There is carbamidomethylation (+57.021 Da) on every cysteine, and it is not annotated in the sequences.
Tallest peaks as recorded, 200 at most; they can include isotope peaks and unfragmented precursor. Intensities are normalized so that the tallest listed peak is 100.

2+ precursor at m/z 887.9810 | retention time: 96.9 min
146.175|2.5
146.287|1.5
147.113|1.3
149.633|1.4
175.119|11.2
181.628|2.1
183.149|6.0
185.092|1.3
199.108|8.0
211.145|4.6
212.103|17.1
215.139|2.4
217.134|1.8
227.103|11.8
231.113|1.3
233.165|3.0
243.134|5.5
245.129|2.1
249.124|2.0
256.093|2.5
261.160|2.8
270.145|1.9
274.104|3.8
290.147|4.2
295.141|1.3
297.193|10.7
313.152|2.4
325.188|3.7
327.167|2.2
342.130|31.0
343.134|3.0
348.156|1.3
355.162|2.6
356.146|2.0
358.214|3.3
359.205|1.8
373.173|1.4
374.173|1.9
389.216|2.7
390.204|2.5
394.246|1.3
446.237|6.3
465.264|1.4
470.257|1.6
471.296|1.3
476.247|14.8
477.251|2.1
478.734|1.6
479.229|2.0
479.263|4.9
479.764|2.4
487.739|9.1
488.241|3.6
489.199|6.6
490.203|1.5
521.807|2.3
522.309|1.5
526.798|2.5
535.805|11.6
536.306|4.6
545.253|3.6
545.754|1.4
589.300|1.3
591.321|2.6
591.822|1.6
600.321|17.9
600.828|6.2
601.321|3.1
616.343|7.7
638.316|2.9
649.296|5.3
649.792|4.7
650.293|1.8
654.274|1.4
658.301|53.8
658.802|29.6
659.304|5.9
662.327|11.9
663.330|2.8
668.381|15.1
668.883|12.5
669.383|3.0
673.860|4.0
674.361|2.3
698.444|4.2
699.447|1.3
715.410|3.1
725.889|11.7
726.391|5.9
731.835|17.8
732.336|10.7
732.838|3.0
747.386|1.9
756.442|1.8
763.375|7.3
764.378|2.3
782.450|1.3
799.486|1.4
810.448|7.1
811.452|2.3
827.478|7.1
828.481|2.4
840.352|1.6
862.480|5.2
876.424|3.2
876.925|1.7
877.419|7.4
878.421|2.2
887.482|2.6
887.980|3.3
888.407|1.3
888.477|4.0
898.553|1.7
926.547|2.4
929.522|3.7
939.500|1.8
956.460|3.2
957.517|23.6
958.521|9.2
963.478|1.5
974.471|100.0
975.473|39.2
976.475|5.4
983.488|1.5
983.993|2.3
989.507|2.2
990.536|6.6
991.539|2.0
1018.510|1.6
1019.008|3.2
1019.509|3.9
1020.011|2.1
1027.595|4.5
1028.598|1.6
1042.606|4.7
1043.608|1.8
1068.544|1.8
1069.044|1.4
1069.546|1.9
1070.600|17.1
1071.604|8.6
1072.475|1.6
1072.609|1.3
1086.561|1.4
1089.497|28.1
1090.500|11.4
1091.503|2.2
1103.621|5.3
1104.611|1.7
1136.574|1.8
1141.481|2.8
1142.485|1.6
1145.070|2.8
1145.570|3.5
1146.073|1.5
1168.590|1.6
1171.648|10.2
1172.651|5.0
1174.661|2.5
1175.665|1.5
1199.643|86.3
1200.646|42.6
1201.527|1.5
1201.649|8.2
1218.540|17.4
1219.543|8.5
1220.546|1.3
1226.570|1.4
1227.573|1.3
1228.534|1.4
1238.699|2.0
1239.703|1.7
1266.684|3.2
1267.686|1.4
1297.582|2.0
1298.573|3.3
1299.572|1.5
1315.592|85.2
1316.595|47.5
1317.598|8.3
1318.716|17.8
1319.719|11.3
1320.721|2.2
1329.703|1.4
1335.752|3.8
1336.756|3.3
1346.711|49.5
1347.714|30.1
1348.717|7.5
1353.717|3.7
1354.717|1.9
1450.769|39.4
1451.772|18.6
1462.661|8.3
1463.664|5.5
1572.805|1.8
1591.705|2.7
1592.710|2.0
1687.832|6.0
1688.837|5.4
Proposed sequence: GGPLPSYLQFVGISPSR (0.90)
Mods: none | Monoisotopic mass: 1773.9414 Da | Share of listed intensity explained: 12% | Bonds covered: 12 of 16 | Precursor neutral mass: 1773.947 Da | Peptide ends: one end was not made by the enzyme | Residues the ladder does not order: G1-P3, G12-I13, P15-S16
Peaks accounted for: 175.119 y1, 359.205 y3, 446.237 y4, 616.343 y6, 715.410 y7, 862.480 y8, 990.536 y9, 1103.621 y10, 1266.684 y11, 1353.717 y12, 1450.769 y13, 725.889 y13^2, 212.103 b3, 325.188 b4, 297.193 a4, 887.980 precursor^2, 726.391 y13^2+i, 888.477 precursor^2+i, 991.539 y9+i, 1267.686 y11+i, 1354.717 y12+i, 1451.772 y13+i

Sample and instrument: Sample source (organism): Cricetulus griseus. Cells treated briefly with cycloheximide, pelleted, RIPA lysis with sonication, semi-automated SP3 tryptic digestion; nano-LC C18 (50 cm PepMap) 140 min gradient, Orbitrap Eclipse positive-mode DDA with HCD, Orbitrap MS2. The peptides come from proteins digested with trypsin. Acquired on Orbitrap Eclipse with HCD.